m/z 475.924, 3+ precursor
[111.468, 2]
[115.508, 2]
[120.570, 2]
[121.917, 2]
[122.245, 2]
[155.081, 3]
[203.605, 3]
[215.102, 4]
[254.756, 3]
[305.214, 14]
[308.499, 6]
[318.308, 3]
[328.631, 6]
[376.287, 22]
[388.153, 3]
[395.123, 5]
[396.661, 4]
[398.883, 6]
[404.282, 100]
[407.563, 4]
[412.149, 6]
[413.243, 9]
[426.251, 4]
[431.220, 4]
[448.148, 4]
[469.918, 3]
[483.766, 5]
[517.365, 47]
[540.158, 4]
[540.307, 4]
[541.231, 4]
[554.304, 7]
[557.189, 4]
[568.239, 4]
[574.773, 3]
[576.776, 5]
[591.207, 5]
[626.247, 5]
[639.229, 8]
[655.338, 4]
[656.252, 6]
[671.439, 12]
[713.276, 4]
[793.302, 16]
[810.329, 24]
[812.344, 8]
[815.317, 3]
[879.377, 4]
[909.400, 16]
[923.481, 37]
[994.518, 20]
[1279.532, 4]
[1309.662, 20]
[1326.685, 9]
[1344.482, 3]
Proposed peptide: [+304.2071]-VLPGVDALSNV, carrying a calcium ion in place of two protons (+37.947 Da) at an undetermined site
Estimated probability: 90%
Species: Mus musculus; Neutral mass: 1424.750 Da
Fragment assignments: 155.081 (int. PG), 215.102 (y2-NH3), 305.214 (cleaved tag), 376.287 (a1), 404.282 (b1), 469.918 (parent-H2O^3), 517.365 (b2), 639.229 (y6-NH3), 656.252 (y6), 671.439 (b4), 812.344 (y8), 909.400 (y9), 923.481 (b6), 994.518 (b7)

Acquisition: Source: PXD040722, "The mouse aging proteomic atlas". The biological source of the sample is Mus musculus. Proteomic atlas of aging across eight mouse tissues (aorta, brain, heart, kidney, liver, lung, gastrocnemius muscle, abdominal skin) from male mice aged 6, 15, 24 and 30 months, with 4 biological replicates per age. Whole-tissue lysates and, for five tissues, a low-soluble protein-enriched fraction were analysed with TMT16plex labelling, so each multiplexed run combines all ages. Sample conditions: strain: C57BL/6J; genotype: wild type; mixed in run: ages 6, 15, 24 and 30 months. Protease used: trypsin. The mass spectrometer used for acquisition was Orbitrap Fusion Lumos.